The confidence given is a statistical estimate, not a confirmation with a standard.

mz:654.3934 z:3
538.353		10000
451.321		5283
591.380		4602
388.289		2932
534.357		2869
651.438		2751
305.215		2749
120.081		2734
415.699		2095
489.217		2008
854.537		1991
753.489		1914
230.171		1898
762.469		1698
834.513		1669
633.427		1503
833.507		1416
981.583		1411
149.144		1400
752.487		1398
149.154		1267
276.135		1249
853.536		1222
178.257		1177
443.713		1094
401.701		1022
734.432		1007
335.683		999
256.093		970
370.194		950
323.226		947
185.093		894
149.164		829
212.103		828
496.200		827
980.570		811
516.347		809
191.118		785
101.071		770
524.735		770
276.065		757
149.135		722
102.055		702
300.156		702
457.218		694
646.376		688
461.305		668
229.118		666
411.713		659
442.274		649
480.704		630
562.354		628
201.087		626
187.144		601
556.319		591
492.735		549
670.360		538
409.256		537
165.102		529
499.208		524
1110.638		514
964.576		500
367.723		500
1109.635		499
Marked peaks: {"451.321": "y1 +K(tmtpro)", "538.353": "y2 +S", "651.438": "y3 +I", "752.487": "y4 +T", "853.536": "y5 +T", "981.583": "y6 +Q", "534.357": "b2 +TK(tmtpro)", "633.427": "b3 +V", "762.469": "b4 +E", "833.507": "b5 +A", "980.570": "b6 +F", "556.319": "y7-NH3^2", "516.347": "b2-H2O", "201.087": "EA internal", "229.118": "VE internal", "276.135": "FQ internal", "300.156": "VEA internal", "101.071": "imm. Q", "102.055": "imm. E", "120.081": "imm. F", "305.215": "intact tag"}
Putative peptide: TK(tmtpro)VEAFQTTISK(tmtpro)
Confidence: near certain
Other possibilities: none close
Calculated mass: 1960.1490 Da; Precursor error: +4.8 ppm; Matched intensity: 48%; Cleavages seen: 10 of 11; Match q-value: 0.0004; Species: Mus musculus

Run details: The material is from Mus musculus. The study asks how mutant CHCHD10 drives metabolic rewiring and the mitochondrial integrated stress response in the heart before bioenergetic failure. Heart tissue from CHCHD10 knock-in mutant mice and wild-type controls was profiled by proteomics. Conditions of this sample: material: heart. Protease: trypsin. Fragmentation by HCD; spectra measured on Orbitrap Fusion Lumos.